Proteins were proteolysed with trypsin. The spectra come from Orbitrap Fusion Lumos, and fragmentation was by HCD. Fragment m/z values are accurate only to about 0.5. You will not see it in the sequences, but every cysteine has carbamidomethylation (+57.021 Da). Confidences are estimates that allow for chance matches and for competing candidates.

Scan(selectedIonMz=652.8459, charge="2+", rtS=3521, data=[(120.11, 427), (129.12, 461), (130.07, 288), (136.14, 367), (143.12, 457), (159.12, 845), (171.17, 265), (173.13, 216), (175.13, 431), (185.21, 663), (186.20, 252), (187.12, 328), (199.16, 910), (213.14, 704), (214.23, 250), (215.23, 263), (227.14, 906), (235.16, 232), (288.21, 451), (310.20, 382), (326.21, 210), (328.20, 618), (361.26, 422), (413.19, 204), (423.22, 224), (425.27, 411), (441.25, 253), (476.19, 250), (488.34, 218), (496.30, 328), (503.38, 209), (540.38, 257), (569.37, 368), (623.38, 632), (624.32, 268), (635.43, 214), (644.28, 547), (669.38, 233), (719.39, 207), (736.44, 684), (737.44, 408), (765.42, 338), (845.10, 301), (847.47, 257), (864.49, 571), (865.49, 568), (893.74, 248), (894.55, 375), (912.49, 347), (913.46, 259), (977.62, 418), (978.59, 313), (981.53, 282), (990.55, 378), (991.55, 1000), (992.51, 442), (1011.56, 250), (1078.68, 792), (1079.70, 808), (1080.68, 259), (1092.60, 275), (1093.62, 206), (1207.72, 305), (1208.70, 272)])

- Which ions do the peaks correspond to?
  175.13 y1 | 361.26 y3 | 476.19 y4 | 623.38 y5 | 736.44 y6 | 864.49 y7 | 977.62 y8 | 1078.68 y9 | 1207.72 y10 | 227.14 b2 | 328.20 b3 | 441.25 b4 | 569.37 b5 | 719.39 y6-NH3 | 847.47 y7-NH3 | 310.20 b3-H2O | 423.22 b4-H2O | 199.16 a2 | 413.19 a4 | 120.11 immonium F | 624.32 y5 M+1 | 737.44 y6 M+1 | 978.59 y8 M+1 | 1208.70 y10 M+1

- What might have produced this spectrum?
  #1 PETLQIFDVSR | 99%